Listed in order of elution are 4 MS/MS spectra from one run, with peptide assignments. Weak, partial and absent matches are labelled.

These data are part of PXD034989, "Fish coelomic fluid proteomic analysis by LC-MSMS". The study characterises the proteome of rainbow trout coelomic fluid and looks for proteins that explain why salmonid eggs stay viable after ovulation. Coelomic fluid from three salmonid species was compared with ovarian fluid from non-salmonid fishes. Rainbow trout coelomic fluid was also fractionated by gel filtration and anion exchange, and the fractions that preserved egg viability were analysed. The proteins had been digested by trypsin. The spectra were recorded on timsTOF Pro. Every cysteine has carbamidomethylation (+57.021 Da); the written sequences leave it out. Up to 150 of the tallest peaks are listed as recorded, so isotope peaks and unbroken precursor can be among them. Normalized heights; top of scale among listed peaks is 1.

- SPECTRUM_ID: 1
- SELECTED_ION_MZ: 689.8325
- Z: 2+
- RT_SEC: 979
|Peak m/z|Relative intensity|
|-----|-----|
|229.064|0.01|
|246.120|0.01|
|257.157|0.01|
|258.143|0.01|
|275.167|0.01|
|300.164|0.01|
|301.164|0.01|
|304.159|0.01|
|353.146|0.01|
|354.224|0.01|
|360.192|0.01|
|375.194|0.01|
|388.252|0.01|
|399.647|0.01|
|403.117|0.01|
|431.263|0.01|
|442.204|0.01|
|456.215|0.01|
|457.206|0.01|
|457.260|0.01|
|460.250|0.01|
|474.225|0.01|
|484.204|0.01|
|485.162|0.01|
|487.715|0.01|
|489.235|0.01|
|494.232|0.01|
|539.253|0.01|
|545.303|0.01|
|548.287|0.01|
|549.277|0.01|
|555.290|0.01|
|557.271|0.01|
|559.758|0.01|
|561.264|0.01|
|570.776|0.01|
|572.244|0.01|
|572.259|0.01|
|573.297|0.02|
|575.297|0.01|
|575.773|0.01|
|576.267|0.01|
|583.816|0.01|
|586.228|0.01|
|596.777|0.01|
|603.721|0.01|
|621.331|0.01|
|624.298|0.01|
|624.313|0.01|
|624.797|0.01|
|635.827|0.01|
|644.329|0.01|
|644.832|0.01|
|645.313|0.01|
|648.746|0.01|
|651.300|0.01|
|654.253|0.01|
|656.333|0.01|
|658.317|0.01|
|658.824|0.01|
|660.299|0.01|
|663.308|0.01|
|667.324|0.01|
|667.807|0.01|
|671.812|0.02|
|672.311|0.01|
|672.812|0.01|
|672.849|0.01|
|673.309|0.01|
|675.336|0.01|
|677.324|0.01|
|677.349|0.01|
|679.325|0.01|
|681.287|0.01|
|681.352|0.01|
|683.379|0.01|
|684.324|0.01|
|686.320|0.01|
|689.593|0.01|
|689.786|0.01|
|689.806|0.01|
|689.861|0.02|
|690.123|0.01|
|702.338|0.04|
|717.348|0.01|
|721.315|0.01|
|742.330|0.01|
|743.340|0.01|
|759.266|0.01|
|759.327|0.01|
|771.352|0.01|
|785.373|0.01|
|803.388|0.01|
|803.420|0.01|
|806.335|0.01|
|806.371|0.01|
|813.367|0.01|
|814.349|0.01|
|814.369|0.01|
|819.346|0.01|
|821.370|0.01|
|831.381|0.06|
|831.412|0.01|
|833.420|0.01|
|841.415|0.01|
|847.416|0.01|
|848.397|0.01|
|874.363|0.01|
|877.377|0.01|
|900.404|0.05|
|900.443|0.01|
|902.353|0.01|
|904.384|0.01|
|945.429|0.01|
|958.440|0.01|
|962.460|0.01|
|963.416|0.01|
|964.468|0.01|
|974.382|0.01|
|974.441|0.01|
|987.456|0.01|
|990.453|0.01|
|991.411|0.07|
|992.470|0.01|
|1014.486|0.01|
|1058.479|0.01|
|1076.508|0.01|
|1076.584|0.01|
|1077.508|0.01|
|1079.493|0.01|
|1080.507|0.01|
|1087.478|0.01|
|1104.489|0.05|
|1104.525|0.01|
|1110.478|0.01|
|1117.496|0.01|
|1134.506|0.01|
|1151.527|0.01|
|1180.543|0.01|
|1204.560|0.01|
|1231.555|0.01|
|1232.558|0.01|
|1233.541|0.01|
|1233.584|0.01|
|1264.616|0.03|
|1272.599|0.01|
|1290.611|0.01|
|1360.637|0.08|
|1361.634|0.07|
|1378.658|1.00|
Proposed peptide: NESVKGTDCLQK
Confidence: probable, 90%
Alternative assignments: -
Bonds covered: 6 of 11 | Residues the ladder does not order: E2-T7
Identified fragments:
1378.658 → precursor
991.411 → b9
831.381 → b8
1104.489 → b10
1264.616 → y11
963.416 → a9
803.388 → a8
1232.558 → b11
258.143 → y2-NH3
548.287 → y4
275.167 → y2
813.367 → b8-H2O
974.382 → b9-NH3
388.252 → y3
814.369 → b8-H2O isotope
624.797 → y11-NH3 2+ isotope
624.298 → y11-NH3 2+
663.308 → y5
814.349 → b8-NH3
1204.560 → a11
1087.478 → b10-NH3

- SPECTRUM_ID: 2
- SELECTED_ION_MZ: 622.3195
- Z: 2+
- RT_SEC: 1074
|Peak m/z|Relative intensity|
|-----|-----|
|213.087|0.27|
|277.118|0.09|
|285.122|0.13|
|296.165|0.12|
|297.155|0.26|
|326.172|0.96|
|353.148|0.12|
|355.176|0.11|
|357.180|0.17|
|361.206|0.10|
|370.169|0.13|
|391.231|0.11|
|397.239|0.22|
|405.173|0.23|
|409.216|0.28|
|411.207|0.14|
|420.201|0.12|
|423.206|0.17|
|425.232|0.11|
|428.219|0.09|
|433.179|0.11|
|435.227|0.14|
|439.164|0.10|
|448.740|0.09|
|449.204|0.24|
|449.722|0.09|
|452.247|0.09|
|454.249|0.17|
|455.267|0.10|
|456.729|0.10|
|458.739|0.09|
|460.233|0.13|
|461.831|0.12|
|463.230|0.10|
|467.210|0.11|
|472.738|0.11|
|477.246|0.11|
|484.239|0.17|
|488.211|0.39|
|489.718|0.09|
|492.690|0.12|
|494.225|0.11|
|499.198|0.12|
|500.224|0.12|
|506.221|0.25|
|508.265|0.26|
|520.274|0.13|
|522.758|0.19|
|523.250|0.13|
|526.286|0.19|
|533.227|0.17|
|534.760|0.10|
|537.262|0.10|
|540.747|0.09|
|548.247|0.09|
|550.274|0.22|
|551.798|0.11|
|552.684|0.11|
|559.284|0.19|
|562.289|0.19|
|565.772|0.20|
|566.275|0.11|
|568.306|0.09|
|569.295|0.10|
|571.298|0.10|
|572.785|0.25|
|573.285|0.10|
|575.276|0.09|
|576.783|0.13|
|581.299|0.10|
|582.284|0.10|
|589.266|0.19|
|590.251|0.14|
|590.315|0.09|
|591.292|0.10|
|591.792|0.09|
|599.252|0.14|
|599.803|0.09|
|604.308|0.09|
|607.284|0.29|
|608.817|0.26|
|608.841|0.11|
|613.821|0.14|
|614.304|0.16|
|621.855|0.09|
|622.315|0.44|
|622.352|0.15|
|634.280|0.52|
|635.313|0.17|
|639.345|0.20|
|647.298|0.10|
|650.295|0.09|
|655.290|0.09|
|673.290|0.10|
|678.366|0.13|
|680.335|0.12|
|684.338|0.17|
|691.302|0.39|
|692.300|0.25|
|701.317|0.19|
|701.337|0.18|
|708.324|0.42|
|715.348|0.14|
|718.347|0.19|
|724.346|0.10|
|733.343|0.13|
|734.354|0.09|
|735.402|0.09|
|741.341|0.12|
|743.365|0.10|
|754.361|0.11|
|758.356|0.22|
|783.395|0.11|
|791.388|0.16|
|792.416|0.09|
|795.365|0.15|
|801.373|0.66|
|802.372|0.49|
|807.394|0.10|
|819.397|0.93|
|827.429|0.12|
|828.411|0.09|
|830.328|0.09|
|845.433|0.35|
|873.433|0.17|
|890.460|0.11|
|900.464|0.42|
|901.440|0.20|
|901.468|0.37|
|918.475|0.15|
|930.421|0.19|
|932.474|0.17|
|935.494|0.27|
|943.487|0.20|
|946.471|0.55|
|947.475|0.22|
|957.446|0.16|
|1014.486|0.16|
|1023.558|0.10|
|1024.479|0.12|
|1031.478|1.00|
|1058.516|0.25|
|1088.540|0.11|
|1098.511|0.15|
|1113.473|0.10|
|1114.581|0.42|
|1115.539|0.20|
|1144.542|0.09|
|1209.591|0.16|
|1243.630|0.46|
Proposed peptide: unknown

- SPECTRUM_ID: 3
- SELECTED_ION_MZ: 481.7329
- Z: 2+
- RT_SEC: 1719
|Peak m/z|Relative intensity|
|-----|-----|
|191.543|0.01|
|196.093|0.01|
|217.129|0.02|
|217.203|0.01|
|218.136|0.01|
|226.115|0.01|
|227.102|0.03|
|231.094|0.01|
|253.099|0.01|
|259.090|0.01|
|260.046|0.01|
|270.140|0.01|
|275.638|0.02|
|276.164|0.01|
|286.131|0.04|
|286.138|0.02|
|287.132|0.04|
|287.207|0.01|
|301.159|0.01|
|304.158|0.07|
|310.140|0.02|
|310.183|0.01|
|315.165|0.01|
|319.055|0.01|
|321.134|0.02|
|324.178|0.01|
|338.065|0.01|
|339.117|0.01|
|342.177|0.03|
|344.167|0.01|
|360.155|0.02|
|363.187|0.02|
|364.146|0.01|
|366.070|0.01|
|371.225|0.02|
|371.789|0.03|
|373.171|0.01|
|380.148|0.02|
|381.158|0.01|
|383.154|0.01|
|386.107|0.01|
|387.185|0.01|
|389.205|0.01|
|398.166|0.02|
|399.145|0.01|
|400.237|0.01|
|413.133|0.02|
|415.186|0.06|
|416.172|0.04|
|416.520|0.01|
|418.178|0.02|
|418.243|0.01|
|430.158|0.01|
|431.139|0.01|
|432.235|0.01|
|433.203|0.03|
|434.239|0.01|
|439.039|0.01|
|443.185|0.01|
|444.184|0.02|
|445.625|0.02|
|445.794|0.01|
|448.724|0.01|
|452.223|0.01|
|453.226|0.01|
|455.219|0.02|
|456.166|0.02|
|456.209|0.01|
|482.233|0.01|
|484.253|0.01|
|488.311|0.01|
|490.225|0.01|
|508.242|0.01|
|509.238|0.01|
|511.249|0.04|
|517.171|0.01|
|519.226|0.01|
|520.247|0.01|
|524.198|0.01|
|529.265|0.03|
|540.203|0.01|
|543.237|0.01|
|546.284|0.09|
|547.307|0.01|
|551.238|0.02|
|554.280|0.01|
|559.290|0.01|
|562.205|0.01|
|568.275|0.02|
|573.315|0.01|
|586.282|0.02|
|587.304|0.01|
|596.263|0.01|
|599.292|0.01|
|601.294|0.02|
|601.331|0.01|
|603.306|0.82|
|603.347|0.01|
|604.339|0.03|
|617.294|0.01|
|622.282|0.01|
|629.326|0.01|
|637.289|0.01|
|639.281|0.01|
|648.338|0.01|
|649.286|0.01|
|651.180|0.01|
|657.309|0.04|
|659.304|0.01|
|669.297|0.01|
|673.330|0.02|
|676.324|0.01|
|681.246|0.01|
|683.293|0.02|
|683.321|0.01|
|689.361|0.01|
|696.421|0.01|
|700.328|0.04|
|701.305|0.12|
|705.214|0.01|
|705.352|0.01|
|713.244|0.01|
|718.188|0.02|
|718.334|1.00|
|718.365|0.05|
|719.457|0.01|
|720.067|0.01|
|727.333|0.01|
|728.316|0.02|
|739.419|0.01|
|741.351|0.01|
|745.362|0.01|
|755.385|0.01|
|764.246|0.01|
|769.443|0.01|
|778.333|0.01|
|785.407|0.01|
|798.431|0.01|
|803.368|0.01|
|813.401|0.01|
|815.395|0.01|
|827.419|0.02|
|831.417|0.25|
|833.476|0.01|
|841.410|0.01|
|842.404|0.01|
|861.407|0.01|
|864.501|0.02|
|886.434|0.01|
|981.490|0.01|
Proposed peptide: MIDGLEER
Confidence: secure, 98%
Alternative assignments: -
Bonds covered: 6 of 7 | Residues the ladder does not order: E7-R8
Identified fragments:
718.334 → y6
603.306 → y5
831.417 → y7
701.305 → y6-NH3
546.284 → y4
304.158 → y2
415.186 → y3-H2O
416.172 → y3-NH3
700.328 → y6-H2O
529.265 → y4-NH3
433.203 → y3
586.282 → y5-NH3
286.138 → int(IDG)
360.155 → b3
259.090 → int(EE)
231.094 → int(EE-CO)
659.304 → b6
813.401 → y7-H2O

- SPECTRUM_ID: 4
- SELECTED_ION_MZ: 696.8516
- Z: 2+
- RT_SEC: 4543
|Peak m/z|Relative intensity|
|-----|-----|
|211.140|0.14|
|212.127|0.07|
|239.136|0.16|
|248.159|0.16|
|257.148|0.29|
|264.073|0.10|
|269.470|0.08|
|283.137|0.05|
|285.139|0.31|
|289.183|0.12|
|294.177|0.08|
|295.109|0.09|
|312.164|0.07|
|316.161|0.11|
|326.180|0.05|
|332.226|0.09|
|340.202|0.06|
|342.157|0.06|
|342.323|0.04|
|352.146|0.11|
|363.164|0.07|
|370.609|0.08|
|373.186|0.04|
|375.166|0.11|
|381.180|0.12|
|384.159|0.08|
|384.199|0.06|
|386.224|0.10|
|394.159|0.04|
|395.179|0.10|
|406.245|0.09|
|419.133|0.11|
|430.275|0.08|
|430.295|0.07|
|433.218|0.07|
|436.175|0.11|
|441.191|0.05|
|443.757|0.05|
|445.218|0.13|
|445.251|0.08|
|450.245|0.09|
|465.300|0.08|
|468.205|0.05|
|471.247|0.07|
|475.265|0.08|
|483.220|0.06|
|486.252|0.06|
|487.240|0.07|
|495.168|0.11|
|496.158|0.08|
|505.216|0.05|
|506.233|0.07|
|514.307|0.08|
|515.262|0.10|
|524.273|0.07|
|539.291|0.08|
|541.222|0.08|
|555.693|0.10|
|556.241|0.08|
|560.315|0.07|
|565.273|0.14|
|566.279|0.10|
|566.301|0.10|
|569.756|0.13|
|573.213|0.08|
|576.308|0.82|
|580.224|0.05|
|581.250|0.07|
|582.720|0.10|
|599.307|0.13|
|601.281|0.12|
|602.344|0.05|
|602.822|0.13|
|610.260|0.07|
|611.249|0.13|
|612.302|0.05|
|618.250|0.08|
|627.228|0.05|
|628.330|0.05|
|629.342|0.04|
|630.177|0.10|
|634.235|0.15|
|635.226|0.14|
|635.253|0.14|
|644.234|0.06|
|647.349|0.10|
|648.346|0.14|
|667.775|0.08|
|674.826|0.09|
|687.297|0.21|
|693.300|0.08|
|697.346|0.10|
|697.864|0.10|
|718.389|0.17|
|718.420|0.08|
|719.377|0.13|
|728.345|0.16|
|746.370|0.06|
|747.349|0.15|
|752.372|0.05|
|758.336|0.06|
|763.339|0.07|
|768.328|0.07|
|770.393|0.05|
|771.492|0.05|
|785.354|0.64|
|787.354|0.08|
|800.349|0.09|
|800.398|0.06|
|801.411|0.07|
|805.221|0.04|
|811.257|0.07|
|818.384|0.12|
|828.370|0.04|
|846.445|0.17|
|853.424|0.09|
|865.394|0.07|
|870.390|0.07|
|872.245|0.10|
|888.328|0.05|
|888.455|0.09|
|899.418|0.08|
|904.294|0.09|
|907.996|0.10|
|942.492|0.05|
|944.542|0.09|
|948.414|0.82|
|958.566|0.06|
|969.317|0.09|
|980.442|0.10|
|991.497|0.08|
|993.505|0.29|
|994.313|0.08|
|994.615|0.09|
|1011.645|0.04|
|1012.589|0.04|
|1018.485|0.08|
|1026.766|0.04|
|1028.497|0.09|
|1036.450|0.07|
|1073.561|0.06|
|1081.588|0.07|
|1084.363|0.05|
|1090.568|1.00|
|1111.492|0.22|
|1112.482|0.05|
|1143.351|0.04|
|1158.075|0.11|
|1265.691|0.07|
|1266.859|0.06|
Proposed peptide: [Acetyl]-M[Oxidation]LPFQAAPGQFK
Confidence: probable, 95%
Alternative assignments: -
Bonds covered: 7 of 11 | Residues the ladder does not order: M1-L2, P8-Q10, F11-K12
Identified fragments:
1090.568 → y10
576.308 → y5
993.505 → y9
718.389 → y7
846.445 → y8
728.345 → b6-H2O
239.136 → b2-CH4SO
515.262 → int(PFQAA)
647.349 → y6
800.349 → b7-NH3
294.177 → y2
283.137 → int(PGQ)
373.186 → int(PFQ)